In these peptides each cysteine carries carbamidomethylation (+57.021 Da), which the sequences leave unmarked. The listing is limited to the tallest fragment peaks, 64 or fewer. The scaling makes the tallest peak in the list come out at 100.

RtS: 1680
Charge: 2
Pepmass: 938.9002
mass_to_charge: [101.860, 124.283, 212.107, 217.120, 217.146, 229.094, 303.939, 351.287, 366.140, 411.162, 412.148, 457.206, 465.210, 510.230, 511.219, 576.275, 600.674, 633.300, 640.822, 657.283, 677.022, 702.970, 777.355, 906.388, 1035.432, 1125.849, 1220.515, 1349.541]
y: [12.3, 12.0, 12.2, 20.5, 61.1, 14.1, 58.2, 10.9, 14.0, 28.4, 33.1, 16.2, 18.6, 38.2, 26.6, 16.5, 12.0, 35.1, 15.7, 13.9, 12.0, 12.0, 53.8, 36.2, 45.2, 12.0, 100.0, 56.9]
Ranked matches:
1. EAGGNVEGQEEGSGGGESAR | highly likely
Mods: none | Formula: C71H113N25O35 | Monoisotopic mass: 1875.7831 Da | Error: +1.5 ppm | Explained intensity: 62% | Cleavages seen: 7 of 19 | Observed mass: 1875.786 Da | Residues whose order the peaks leave open: E1-V6, G8-Q9, G12-S13, G15-R20
Peak annotations: y(13) at 1220.515; y(14) at 1349.541; y(9) at 777.355; y(11) at 1035.432; b(6)-H2O at 510.230; y(10) at 906.388; y(7) at 633.300; b(5)-NH3 at 412.148; b(5)-H2O at 411.162; b(6)-NH3 at 511.219; y(6) at 576.275; int(GGN) at 229.094; b(7) at 657.283

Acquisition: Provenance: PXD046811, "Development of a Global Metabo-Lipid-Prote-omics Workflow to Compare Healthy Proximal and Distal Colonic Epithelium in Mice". Sample: Mus musculus. Experimental condition: genotype: wild type; health: healthy. Digestion of the proteins employed trypsin. Tandem mass spectra were obtained on Q Exactive HF-X by means of HCD fragmentation.